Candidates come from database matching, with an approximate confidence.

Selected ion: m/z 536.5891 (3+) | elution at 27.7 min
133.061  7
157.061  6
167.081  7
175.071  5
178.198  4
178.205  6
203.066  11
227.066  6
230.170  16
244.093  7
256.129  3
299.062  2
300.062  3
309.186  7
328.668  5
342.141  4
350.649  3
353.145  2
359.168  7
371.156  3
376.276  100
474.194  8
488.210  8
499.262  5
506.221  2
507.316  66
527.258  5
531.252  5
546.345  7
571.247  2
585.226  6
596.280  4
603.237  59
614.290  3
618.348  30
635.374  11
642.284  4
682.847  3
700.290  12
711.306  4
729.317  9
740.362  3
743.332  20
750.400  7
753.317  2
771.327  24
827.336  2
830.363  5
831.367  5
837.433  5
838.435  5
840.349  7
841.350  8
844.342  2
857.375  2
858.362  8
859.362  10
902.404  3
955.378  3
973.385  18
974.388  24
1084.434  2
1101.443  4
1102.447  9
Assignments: 376.276 [y1 +K[TMT6plex]] | 507.316 [y2 +M] | 635.374 [y3 +Q] | 750.400 [y4 +D] | 837.433 [y5 +S] | 488.210 [b4] | 603.237 [b5 +D] | 700.290 [b6 +P] | 350.649 [b6++] | 771.327 [b7 +A] | 858.362 [b8 +S] | 973.385 [b9 +D] | 1101.443 [b10 +Q] | 618.348 [y3-NH3] | 227.066 [b2-H2O] | 585.226 [b5-H2O] | 753.317 [b7-H2O] | 840.349 [b8-H2O] | 955.378 [b9-H2O] | 743.332 [a7] | 830.363 [a8] | 175.071 [internal DS-CO] | 203.066 [internal DS] | 244.093 [internal DQ] | 256.129 [internal PAS] | 359.168 [internal DSR] | 371.156 [internal DPAS] | 474.194 [internal DSRD] | 230.170 [cleaved tag] | 838.435 [y5 isotope] | 841.350 [b8-H2O isotope]
Assignment: [Acetyl]-SDSRDPASDQMK[TMT6plex] (confidence 0.99)
PTMs: acetylation on the N-terminus and a TMT 6/10/11-plex tag on K12
Molecular formula: C61[13C]4H107N18[15N]O26S
Calculated monoisotopic mass: 1606.7460 Da
Backbone bonds with an ion: 8 of 11
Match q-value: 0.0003
Neutral mass: 1606.745 Da

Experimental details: The sample was prepared from Mus musculus. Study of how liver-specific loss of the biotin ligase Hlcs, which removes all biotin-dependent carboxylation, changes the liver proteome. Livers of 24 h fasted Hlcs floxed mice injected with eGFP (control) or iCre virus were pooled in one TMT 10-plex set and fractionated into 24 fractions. Sample conditions: run type: fraction series; material: liver; genotype: Hlcs floxed; time: 24 h fasted; tmt mix: eGFP-injected control and iCre-injected Hlcs liver knockout; fraction: 18. Proteins were proteolysed with trypsin. Instrument: Orbitrap Fusion Lumos; fragmentation: HCD.